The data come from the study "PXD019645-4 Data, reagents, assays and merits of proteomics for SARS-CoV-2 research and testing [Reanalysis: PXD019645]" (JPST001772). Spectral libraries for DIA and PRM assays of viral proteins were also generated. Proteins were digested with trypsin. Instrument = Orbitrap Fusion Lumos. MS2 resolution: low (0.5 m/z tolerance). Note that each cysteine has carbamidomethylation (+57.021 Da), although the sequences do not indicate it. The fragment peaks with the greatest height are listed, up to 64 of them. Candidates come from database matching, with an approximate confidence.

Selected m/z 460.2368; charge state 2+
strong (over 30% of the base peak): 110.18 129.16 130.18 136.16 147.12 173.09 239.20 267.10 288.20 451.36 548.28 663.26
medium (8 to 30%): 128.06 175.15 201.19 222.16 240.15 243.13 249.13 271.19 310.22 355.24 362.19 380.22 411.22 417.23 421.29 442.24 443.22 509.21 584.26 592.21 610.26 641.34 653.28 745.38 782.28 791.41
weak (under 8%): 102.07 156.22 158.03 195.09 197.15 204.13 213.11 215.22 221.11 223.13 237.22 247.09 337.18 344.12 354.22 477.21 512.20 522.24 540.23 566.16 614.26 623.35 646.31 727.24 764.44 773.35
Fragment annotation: y1-17 (158.03) | y1 (175.15) | b2-18 (239.20) | y2-17 (271.19) | y2 (288.20) | a3 (344.12) | b3-18 (354.22) | b3-17 (355.24) | y3 (417.23) | precursor-18^2+ (451.36) | y4 (548.28) | b5-18 (614.26) | y5-17 (646.31) | y5 (663.26) | b6 (745.38) | y6-18 (773.35) | y6 (791.41)
Best candidate: QKDMELR (almost certain, 99%)
Calculated mass: 918.4593 Da; Share of listed intensity explained: 36%; Backbone bonds with an ion: 6 of 6; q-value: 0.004; Measured neutral mass: 918.459 Da